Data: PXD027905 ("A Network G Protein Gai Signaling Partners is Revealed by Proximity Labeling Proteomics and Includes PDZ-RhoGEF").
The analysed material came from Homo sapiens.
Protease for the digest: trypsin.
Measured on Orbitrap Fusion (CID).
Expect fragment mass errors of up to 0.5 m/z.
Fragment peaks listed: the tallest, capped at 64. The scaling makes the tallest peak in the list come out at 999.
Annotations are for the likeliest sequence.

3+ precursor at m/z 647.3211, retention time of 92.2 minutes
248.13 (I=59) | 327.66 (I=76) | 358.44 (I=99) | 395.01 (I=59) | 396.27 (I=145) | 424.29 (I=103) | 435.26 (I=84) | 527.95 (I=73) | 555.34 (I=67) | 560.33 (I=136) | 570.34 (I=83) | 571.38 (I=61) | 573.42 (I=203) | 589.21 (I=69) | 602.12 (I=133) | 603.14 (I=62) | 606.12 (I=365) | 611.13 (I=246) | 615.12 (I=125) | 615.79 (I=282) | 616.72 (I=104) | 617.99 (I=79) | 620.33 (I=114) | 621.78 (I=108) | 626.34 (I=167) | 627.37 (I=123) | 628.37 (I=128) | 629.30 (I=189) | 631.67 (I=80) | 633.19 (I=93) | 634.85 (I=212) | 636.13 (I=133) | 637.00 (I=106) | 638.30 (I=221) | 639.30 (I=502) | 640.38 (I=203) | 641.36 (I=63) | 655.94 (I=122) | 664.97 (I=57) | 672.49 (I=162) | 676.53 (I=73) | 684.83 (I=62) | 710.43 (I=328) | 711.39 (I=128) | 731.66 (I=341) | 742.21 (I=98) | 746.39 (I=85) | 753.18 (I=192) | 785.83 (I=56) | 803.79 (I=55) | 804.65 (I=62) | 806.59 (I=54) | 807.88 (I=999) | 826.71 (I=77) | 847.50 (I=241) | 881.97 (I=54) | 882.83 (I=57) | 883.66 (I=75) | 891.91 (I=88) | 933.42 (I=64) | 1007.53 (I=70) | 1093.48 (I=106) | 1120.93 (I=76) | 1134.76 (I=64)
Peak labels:
- y3, 435.26
- y5, 639.30
- y6, 710.43
- y7, 847.50
- y7^2, 424.29
- y8, 1007.53
- y10^2, 634.85
- b1, 358.44
- b3, 573.42
- b4, 672.49
- b6, 933.42
- b7, 1093.48
- b8^2, 615.79
- b13^2, 883.66
- y5 M+1, 640.38
- y6 M+1, 711.39
Leading candidate: [+229.1629]-QNTVC[+57.0215]TC[+57.0215]HAGFFLR
Assignment confidence: confident
Formula: C81[13C]4H131N24[15N]O23S2
Mass error: +1.0 ppm
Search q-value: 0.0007
Order taken from the database: N2-T3, C5-T6, G10-F11, F12-L13